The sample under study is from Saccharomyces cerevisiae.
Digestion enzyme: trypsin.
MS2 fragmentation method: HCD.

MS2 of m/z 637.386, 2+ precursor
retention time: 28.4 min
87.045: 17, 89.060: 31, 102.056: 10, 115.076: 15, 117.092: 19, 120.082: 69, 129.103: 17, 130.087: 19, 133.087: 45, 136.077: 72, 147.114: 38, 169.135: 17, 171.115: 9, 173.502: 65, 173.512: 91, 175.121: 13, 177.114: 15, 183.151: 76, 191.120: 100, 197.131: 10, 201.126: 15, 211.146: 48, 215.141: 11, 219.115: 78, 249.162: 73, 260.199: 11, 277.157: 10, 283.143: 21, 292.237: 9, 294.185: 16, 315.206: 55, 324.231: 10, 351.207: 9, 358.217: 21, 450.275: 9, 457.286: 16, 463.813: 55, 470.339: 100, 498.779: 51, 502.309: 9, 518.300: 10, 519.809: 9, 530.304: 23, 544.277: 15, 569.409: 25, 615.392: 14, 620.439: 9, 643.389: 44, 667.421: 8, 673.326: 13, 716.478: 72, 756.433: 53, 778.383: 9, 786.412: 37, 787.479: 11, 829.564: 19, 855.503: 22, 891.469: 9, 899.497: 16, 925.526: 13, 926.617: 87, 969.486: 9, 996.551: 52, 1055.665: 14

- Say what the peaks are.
  - y_1, 147.114
- y_2, 260.199
- y_4, 470.339
- y_5, 569.409
- y_6, 716.478
- y_7, 829.564
- y_8, 926.617
- y_8++, 463.813
- y_9, 1055.665
- b_2, 219.115
- y_1-H2O, 129.103
- y_1-NH3, 130.087
- a_2, 191.120
- internal-PLI, 324.231
- internal-PIF, 358.217
- internal-PIFV, 457.286
- internal-PIFVPL, 667.421
- E immonium, 102.056
- F immonium, 120.082

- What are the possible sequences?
  AFEPIFVPLIK (confident, 99%)

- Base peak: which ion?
  m/z 470.339 is identified as y_4, representing the last 4 residues (PLIK), charge 1+.

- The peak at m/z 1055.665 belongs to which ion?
  m/z 1055.665 is assigned as y_9, that is, the last 9 residues (EPIFVPLIK), charge 1+.